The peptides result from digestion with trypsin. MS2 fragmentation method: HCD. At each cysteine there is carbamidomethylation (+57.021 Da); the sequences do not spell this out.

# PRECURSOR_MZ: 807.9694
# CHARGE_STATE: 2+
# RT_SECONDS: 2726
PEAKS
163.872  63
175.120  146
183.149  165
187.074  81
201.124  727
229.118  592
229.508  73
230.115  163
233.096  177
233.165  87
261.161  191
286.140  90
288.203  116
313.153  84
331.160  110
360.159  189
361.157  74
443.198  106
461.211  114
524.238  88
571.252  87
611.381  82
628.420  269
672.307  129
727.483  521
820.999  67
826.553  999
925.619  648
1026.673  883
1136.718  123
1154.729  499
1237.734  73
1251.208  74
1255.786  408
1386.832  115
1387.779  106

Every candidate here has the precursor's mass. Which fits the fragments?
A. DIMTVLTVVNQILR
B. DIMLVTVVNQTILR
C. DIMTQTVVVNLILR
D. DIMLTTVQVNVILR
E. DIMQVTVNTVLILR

C, DIMTQTVVVNLILR. The matched b and y ions number 8 for A, 6 for B, 13 for C, 6 for D and 6 for E.

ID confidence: confident
Fragment ions: y1 +R at 175.120 | y2 +L at 288.203 | y5 +NLI at 628.420 | y6 +V at 727.483 | y7 +V at 826.553 | y8 +V at 925.619 | y9 +T at 1026.673 | y10 +Q at 1154.729 | y11 +T at 1255.786 | y12 +M at 1386.832 | b2 +DI at 229.118 | b3 +M at 360.159 | b4 +T at 461.211 | y5-NH3 at 611.381 | y10-H2O at 1136.718 | b4-H2O at 443.198 | b5-H2O at 571.252 | b6-H2O at 672.307 | a2 at 201.124 | internal TQ at 230.115 | internal MT at 233.096 | internal TQT-H2O at 313.153 | internal TQT at 331.160 | internal MTQ at 361.157